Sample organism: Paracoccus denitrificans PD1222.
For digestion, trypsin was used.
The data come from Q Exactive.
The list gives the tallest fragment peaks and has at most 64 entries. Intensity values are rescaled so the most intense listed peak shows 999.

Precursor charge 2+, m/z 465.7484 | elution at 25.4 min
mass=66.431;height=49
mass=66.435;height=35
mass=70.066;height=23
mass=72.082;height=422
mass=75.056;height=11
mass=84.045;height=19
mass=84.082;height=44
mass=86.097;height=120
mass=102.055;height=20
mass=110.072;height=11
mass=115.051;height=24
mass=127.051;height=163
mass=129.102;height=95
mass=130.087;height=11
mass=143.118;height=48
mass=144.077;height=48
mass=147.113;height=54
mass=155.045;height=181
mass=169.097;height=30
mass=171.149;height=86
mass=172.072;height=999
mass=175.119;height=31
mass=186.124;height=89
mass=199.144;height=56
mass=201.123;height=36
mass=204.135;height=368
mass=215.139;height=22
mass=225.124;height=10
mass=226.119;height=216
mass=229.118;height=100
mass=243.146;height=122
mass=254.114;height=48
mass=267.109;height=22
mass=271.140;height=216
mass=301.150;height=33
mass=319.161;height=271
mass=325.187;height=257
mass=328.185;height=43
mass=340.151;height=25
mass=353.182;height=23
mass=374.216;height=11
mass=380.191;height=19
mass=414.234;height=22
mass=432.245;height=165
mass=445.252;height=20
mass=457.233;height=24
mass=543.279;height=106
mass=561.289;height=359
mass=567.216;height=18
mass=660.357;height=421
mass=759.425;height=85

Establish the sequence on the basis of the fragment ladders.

Precursor m/z 465.7484, charge 2+, neutral mass 929.482 Da.

The y series is read from the C-terminus and starts from water plus a proton (19.018):
y1 147.113: +128.095 = K
y2 204.135: +57.022 = G
y3 319.161: +115.026 = D
y4 432.245: +113.084 = L/I
y5 561.289: +129.044 = E
y6 660.357: +99.068 = V
y7 759.425: +99.068 = V
MH+ - last y ion: 171.06 = tentatively G + N, order unknown

b series (read from the N-terminus; start 1.007, a proton):
b2 172.072: +171.065 = tentatively G + N, order unknown
b3 271.140: +99.068 = V

So far the sequence reads [171.065]VVELDGK, with masses in place of the unread parts. I and L are not distinguished.

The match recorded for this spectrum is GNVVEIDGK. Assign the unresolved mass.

The gap of 171.065 is GN, calculated 171.064.
Total: 929.482 Da calculated, 929.482 Da from the precursor.

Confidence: confident, 99%
Interpreted peaks: 72.082: immonium V | 84.045: immonium E-H2O | 84.082: immonium K-NH3 | 86.097: immonium L/I | 102.055: immonium E | 129.102: y1-H2O+ | 130.087: y1-NH3+ | 144.077: a2+ | 147.113: y1+ | 155.045: b2-NH3+ | 171.149: internal VV-CO | 172.072: b2+ | 186.124: y2-H2O+ | 199.144: internal VV | 201.123: internal VE-CO | 204.135: y2+ | 229.118: internal VE | 243.146: a3+ | 254.114: b3-NH3+ | 271.140: b3+ | 301.150: y3-H2O+ | 319.161: y3+ | 328.185: internal VVE | 353.182: b4-NH3+ | 414.234: y4-H2O+ | 432.245: y4+ | 457.233: precursor-NH3++ | 543.279: y5-H2O+ | 561.289: y5+ | 660.357: y6+ | 759.425: y7+